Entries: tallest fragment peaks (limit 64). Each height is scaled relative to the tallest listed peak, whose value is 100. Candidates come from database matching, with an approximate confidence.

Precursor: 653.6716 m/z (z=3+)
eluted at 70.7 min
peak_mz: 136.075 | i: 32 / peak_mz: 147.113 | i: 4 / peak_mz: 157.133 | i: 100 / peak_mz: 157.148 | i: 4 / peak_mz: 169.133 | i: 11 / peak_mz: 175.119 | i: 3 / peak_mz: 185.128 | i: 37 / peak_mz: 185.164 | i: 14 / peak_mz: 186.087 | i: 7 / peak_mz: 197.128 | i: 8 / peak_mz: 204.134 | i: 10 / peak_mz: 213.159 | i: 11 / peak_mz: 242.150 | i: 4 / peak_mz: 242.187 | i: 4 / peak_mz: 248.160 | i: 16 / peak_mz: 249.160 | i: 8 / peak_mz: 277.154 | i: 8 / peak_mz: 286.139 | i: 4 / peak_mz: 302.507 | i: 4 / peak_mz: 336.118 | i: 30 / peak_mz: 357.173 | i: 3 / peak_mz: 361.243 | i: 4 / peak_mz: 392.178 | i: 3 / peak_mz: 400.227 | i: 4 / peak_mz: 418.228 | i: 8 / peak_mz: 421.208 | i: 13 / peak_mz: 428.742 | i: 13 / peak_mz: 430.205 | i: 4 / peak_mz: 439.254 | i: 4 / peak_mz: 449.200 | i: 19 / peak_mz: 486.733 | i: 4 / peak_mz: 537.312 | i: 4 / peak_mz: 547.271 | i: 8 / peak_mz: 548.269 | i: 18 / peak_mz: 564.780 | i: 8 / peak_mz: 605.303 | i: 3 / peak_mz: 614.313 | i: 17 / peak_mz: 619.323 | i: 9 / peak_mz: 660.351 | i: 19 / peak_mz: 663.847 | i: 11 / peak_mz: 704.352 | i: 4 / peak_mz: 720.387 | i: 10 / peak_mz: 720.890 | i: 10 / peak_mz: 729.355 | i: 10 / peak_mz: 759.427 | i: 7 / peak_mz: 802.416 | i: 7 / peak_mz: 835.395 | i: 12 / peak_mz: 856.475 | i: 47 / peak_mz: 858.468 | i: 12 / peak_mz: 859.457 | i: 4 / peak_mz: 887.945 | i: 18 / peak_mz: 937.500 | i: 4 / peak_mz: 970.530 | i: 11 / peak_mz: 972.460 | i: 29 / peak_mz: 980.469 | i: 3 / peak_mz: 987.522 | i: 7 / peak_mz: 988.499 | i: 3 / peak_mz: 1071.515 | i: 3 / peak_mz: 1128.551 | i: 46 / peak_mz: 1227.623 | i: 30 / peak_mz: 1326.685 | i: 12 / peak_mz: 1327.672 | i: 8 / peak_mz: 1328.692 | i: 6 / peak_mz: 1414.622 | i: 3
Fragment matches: [(157.133, "a2"), (1128.551, "y10"), (185.128, "b2"), (136.075, "imm Y"), (336.118, "GDY internal"), (1227.623, "y11"), (972.460, "y8"), (449.200, "LGDY internal"), (887.945, "y16^2"), (614.313, "y11^2"), (248.160, "y2"), (185.164, "LV-CO internal"), (1326.685, "y12"), (835.395, "y7"), (663.847, "y12^2"), (213.159, "LV internal"), (720.890, "y13^2 13C"), (720.387, "y13^2"), (619.323, "y5"), (564.780, "y10^2"), (277.154, "YL internal"), (249.160, "YL-CO internal"), (242.150, "b3"), (147.113, "y1"), (486.733, "y8^2"), (361.243, "y3"), (286.139, "LGD internal"), (357.173, "b4"), (392.178, "DYL internal"), (605.303, "y11-H2O^2")]
Top hit: ALGDYLVVGVHTDEEITK
ID confidence: near certain
Molecular formula: C87H139N21O30 | Share of listed intensity explained: 64% | Cleavages seen: 13 of 17 | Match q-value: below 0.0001 | Protein: ethanolamine-phosphate cytidylyltransferase (100117898, A0A7M7G492) | Protein positions: 32-49 | Protein's organism: Nasonia vitripennis | Stretches of unproven order: A1-L2, G9-V10, T12-D13
Apparently also in the isolation window: IKPTTPFGQMPVLEVDGK, charge 3, m/z 653.02; its peaks: y2 204.134, b2 242.187, y4 418.228, y5 547.271, y6 660.351, y7 759.427, y8 856.475, b9 970.530, y9 987.522

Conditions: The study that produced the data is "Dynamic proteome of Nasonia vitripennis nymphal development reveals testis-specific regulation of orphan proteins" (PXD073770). Sample origin: Nasonia vitripennis. The enzyme used for digestion was trypsin. Note that the instrument was Q Exactive HF.